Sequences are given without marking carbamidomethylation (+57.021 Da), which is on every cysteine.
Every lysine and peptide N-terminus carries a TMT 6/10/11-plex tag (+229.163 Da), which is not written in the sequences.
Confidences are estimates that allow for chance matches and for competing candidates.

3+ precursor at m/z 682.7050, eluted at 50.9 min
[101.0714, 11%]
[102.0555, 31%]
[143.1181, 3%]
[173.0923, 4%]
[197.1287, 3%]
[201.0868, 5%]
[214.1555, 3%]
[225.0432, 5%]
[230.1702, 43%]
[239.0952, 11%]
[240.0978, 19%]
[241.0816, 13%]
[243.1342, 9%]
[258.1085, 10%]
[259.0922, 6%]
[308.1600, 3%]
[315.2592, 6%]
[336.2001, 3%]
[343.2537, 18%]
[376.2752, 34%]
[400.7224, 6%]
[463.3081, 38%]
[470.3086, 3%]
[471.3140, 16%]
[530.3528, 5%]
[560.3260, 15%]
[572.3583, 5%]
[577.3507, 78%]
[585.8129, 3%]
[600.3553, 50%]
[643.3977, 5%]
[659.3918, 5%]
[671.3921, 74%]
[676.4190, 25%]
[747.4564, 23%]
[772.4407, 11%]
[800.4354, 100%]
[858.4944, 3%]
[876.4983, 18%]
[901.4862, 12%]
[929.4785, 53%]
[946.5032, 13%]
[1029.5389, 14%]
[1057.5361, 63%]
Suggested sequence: LQEAEEQIEAVNSK (prob. 99%)
Formula: C82[13C]8H150N20[15N]2O31
Error: -5.6 ppm
Share of listed intensity explained: 93%
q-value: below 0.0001
Measured neutral mass: 2045.093 Da
Order not shown by the fragments: none
Peaks accounted for:
immonium Q 101.0714
immonium E 102.0555
internal EA-CO 173.0923
internal EA 201.0868
intact tag 230.1702
internal QE-H2O 240.0978
internal EE-H2O 241.0816
internal IE 243.1342
internal QE 258.1085
internal EE 259.0922
a1 315.2592
b1 343.2537
y1 376.2752
y2 463.3081
b2 471.3140
y3-NH3 560.3260
a3 572.3583
y3 577.3507
b3 600.3553
a4 643.3977
y4-NH3 659.3918
b4 671.3921
y4 676.4190
y5 747.4564
a5 772.4407
b5 800.4354
y6-H2O 858.4944
y6 876.4983
a6 901.4862
b6 929.4785
a7 1029.5389
b7 1057.5361

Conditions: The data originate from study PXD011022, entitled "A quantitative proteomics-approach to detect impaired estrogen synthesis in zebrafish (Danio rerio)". Sample species: Danio rerio. Zebrafish were exposed for 21 days to the aromatase inhibitor fadrozole at 0, 0.1, 1 and 10 µg/L in a fish short-term reproduction assay to link aromatase inhibition with reproductive effects. Liver and gonad proteomes of each sex were quantified by TMT-6plex, with the dose groups and replicates pooled into one multiplexed run per tissue. The sample: material: testis; time: 21 days exposure. Proteolysis was carried out with trypsin. Acquisition was done on Q Exactive.